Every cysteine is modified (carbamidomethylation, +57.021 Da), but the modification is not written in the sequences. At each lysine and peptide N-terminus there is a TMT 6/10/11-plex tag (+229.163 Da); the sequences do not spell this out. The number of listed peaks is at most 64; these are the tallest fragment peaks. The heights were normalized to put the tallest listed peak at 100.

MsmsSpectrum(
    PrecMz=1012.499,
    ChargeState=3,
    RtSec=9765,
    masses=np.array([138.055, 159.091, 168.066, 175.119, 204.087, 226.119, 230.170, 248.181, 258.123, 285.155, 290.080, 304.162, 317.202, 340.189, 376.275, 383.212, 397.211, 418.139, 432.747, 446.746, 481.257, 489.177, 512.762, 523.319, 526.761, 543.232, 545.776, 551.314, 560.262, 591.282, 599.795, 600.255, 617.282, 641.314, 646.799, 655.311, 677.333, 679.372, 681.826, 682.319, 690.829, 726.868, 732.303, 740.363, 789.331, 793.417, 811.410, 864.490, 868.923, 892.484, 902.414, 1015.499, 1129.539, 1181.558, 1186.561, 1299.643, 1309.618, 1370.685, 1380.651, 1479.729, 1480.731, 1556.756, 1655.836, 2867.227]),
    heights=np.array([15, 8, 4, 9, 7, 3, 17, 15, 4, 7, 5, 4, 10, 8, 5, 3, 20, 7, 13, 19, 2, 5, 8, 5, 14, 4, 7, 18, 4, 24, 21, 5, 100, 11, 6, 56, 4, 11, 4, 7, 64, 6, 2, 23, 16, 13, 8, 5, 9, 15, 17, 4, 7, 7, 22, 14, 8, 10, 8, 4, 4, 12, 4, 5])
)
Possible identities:
1. SPHQNVCEQAVWALGNIIGDGPQCR, firm
Modified residues: only the fixed ones; Monoisotopic mass: 3034.4704 Da; Share of listed intensity explained: 83%; Bonds covered: 21 of 24; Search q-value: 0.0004; Residues whose order the peaks leave open: P2-H3, P22-C24
Peak identities: y1 +R = 175.119 | y4 +PQC = 560.262 | y5 +G = 617.282 | y6 +D = 732.303 | y7 +G = 789.331 | y8 +I = 902.414 | y9 +I = 1015.499 | y10 +N = 1129.539 | y11 +G = 1186.561 | y12 +L = 1299.643 | y13 +A = 1370.685 | y14 +W = 1556.756 | y15 +V = 1655.836 | b1 +S = 317.202 | b3 +PH = 551.314 | b4 +Q = 679.372 | b4^2+ = 340.189 | b5 +N = 793.417 | b5^2+ = 397.211 | b6 +V = 892.484 | b6^2+ = 446.746 | b7^2+ +C = 526.761 | b8 +E = 1181.558 | b8^2+ = 591.282 | b9 +Q = 1309.618 | b9^2+ = 655.311 | b10 +A = 1380.651 | b10^2+ = 690.829 | b11 +V = 1479.729 | b11^2+ = 740.363 | b13^2+ +WA = 868.923 | y4-NH3 = 543.232 | y5-NH3 = 600.255 | y13-NH3^2+ = 677.333 | b9-NH3^2+ = 646.799 | b10-H2O^2+ = 681.826 | b10-NH3^2+ = 682.319 | a3 = 523.319 | a6 = 864.490 | int(PQ) = 226.119 | int(WA) = 258.123 | int(LGN) = 285.155 | int(CE) = 290.080 | int(CEQ) = 418.139 | int(CEQA) = 489.177 | W immonium = 159.091 | intact tag = 230.170 | b11 13C = 1480.731

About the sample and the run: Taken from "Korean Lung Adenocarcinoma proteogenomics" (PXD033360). Material from Homo sapiens was analysed. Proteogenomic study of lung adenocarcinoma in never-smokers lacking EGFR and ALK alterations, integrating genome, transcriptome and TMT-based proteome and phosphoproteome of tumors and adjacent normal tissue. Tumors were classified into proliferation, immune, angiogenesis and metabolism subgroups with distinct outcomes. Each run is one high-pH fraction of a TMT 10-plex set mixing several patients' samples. Sample details: material: lung tissue; clinical group: never-smoker lung adenocarcinoma without EGFR or ALK alteration; extract: tryptic peptides, high-pH reversed-phase fraction, global proteome; fraction: 2. The enzyme used for digestion was trypsin. Acquired on Q Exactive with HCD.